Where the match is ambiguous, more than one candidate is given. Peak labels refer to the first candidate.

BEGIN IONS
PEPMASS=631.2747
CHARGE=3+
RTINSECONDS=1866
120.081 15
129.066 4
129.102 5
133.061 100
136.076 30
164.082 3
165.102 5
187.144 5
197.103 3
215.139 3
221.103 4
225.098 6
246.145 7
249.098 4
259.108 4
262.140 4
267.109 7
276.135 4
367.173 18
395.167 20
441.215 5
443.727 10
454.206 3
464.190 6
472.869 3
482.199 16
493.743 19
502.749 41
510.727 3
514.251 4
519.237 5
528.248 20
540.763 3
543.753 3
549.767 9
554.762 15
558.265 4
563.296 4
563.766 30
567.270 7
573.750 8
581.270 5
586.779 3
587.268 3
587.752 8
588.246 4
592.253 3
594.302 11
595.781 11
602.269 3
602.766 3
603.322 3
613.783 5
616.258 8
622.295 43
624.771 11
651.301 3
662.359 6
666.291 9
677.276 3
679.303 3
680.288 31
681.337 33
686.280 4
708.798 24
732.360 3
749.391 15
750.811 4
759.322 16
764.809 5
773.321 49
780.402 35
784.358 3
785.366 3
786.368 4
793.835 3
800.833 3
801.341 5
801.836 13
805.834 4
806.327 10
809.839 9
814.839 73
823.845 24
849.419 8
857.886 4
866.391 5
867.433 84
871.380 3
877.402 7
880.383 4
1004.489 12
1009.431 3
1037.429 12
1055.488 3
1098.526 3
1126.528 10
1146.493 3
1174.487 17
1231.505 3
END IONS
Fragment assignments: 120.081 (F immonium) | 133.061 (y1) | 246.145 (y2) | 259.108 (b2-NH3) | 276.135 (b2) | 587.752 (b9++) | 616.258 (b10++) | 651.301 (a5) | 679.303 (b5) | 680.288 (b11++) | 708.798 (b12++) | 759.322 (b6-NH3) | 764.809 (b13-NH3++) | 773.321 (b13++) | 814.839 (b14-H2O++) | 823.845 (b14++) | 871.380 (b15-H2O++) | 877.402 (b7) | 880.383 (b15++) | 1009.431 (a8) | 1037.429 (b8) | 1146.493 (a9) | 1174.487 (b9) | 1231.505 (b10)
Possible peptides:
* FQSRC(cam)PTC(cam)HGQGETIN (high, 99%)
Elemental formula: C76H118N26O27S2 | Theoretical neutral mass: 1890.8101 Da | Error: -4.1 ppm | Matched intensity: 36% | From protein: DnaJ homolog subfamily A member 2-like (LOC113501015, A0A7E5WAV9) | Residues: 176-191 | Protein's organism: Trichoplusia ni | Measured neutral mass: 1890.802 Da | Termini: one end was not made by the enzyme | Order taken from the database: F1-Q2, S3-C5, P6-T7

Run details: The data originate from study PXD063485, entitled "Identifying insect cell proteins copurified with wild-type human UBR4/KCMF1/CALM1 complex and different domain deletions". Taxon: Trichoplusia ni. The sample: strain: High Five cells; material: purified recombinant human UBR4/KCMF1/CALM1 complex with copurified insect proteins; extract: HisTrap affinity and size-exclusion purification. Proteins were subjected to digestion with Asp-N. Instrument used: Orbitrap Exploris 480. Fragmentation used: HCD.